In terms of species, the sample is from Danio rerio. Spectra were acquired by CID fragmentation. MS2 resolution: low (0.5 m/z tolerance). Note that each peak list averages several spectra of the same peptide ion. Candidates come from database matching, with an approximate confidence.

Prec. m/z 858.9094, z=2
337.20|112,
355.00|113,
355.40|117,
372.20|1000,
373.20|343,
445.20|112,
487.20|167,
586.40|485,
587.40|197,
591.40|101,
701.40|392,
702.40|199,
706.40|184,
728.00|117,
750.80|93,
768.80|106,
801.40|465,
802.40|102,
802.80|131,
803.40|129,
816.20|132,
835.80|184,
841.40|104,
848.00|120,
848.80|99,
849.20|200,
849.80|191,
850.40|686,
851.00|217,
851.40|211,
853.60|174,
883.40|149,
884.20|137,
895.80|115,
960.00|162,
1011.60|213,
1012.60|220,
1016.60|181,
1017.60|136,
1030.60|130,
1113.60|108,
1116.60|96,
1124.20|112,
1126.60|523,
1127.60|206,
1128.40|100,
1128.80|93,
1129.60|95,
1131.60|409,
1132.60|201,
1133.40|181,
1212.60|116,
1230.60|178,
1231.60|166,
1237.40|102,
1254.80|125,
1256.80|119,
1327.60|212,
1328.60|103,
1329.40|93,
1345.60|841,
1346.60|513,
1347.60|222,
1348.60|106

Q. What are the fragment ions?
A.
372.20,y(3)
487.20,y(4)
586.40,y(5)
701.40,y(6)
1011.60,y(8)
1126.60,y(9)
1254.80,y(10)
801.40,y(13)++
591.40,b(5)
706.40,b(6)
853.60,b(7)
1016.60,b(8)
1131.60,b(9)
1230.60,b(10)
1345.60,b(11)
445.20,b(4)-H2O
1113.60,b(9)-H2O
1212.60,b(10)-H2O
1327.60,b(11)-H2O
850.40,prec-H2O++
373.20,y(3) M+1
587.40,y(5) M+1
702.40,y(6) M+1
1017.60,b(8) M+1
1127.60,y(9) M+1
1132.60,b(9) M+1
1231.60,b(10) M+1
1346.60,b(11) M+1

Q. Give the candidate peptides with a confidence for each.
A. DTVFKDFYDVDPQK (near certain)

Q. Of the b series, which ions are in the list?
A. b5, b6, b7, b8, b9, b10 and b11.

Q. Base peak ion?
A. m/z 372.20 is due to y(3), that is, the last 3 residues (PQK), charge 1+.